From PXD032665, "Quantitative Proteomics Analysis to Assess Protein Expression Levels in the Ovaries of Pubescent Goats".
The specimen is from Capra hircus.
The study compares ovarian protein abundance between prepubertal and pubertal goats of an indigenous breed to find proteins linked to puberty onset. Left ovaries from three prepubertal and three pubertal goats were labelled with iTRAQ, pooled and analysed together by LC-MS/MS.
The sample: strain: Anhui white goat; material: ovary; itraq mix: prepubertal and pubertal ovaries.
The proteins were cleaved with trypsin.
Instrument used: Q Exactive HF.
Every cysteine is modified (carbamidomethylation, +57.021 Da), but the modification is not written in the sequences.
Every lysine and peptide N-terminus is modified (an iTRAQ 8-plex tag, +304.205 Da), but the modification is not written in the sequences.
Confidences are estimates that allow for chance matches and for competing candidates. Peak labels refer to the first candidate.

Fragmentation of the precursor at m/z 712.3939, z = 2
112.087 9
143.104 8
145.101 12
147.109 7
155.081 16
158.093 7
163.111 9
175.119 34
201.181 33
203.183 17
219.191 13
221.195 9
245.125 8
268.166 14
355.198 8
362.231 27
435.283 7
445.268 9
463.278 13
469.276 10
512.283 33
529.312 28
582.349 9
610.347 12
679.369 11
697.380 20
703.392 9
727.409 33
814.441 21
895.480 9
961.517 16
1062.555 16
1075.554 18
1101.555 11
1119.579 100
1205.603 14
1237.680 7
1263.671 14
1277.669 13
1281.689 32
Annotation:
| m/z | ion |
|---|---|
| 175.119 | y1 +R |
| 529.312 | y5 |
| 727.409 | y7 +PT |
| 814.441 | y8 +S |
| 961.517 | y9 +F |
| 1062.555 | y10 +T |
| 362.231 | b1 +G |
| 463.278 | b2 +T |
| 610.347 | b3 +F |
| 697.380 | b4 +S |
| 895.480 | b6 +PT |
| 158.093 | y1-NH3 |
| 245.125 | y2-NH3 |
| 512.283 | y5-NH3 |
| 355.198 | y7-H2O++ |
| 445.268 | b2-H2O |
| 679.369 | b4-H2O |
| 435.283 | a2 |
| 582.349 | a3 |
| 703.392 | parent-H2O++ |
| 155.081 | PG internal |
| 268.166 | PGL internal |
| 112.087 | immonium R-NH3 |
Interpretation: GTFSPTPGLSR
Conf.: 0.99
Mods: only the fixed ones
Elemental formula: C56[13C]7H102N17[15N]O19
Calculated mass: 1422.7774 Da
Precursor mass error: -2.9 ppm
Peptide ends: one end was not made by the enzyme
Residues the ladder does not order: P5-T6, P7-S10